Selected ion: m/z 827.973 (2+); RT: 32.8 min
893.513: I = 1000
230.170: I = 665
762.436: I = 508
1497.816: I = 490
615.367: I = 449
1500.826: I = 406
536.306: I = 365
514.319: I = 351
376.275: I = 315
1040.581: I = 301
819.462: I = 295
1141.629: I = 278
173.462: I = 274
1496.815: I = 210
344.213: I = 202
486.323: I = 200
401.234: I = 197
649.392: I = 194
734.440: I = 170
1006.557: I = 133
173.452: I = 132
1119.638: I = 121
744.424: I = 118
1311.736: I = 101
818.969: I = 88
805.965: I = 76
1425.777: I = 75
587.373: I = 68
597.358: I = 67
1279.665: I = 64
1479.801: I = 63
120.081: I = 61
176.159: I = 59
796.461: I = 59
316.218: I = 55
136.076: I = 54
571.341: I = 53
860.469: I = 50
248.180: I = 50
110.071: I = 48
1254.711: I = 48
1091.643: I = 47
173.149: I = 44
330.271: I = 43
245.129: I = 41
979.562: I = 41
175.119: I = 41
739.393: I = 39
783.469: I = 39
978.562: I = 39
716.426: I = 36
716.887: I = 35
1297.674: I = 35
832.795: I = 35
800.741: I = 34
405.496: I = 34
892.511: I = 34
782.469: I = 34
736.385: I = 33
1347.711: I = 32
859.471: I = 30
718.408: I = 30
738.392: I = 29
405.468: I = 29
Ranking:
  [TMT6plex]-NGLTFPFIC[Carbamidomethyl]K[TMT6plex] (high)
Mods: a TMT 6/10/11-plex tag on the N-terminus, carbamidomethylation on C9 and a TMT 6/10/11-plex tag on K10
Monoisotopic mass: 1653.9318 Da
Intensity explained: 71%
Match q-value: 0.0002
Species: Homo sapiens
Neutral mass: 1653.931 Da
Stretches of unproven order: none
Explained peaks: imm(F) = 120.081, intact tag = 230.170, int FP = 245.129, a1 = 316.218, b1 = 344.213, y1 = 376.275, b2 = 401.234, a3 = 486.323, b3 = 514.319, y2 = 536.306, a4 = 587.373, b4-H2O = 597.358, b4 = 615.367, y3 = 649.392, a5 = 734.440, b5-H2O = 744.424, b5 = 762.436, y4 = 796.461, precursor-H2O²⁺ = 818.969, precursor-NH3²⁺ = 819.462, y5 = 893.513, a7 = 978.562, a7 isotope = 979.562, b7 = 1006.557, y6 = 1040.581, a8 = 1091.643, b8 = 1119.638, y7 = 1141.629, y8 = 1254.711, b9 = 1279.665, y9 = 1311.736

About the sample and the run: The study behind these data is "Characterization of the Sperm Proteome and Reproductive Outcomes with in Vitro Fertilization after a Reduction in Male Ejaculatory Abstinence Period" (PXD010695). The sample derives from Homo sapiens. Recorded for this sample: material: sperm from semen; clinical group: normal. enzyme=trypsin. Acquisition: HCD on Orbitrap Fusion.